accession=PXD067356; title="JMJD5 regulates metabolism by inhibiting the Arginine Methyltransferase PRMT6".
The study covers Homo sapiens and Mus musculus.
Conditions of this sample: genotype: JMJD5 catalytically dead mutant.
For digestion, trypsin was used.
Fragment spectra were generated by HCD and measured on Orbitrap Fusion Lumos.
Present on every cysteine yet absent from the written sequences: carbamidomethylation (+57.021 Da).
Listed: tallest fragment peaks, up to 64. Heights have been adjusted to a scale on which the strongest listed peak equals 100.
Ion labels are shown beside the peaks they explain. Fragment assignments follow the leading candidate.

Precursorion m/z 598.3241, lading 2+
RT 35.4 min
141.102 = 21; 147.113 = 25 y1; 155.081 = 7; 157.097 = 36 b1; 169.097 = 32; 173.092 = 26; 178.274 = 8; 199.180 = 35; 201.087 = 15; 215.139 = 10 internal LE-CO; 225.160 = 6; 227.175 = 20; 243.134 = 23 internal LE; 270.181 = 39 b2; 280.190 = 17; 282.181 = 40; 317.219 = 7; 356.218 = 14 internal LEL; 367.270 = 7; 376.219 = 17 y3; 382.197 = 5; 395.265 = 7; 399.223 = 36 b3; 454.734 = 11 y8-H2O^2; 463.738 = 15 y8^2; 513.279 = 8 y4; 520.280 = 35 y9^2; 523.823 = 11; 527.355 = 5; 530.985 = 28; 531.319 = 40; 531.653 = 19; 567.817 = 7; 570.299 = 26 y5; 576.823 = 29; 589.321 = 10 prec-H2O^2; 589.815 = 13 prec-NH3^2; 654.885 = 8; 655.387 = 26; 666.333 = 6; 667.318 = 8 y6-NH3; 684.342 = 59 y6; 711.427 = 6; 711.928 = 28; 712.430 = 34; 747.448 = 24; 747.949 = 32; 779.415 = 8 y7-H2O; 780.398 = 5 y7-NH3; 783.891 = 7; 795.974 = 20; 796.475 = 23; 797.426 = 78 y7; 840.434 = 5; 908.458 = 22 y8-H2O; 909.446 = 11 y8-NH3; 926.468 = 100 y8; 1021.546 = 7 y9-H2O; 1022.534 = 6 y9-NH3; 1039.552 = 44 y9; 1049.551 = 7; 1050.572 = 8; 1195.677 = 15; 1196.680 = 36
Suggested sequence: (carb)-LLELNGHTQK
Probability: 85%
Next best: none in contention
PTMs: carbamylation on the N-terminus; Elemental formula: C51H86N16O17; Calculated monoisotopic mass: 1194.6357 Da; Matched intensity: 50%; Bonds covered: 8 of 9; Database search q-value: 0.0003; Species: Homo sapiens; Measured neutral mass: 1194.634 Da; Residues whose order the peaks leave open: T8-Q9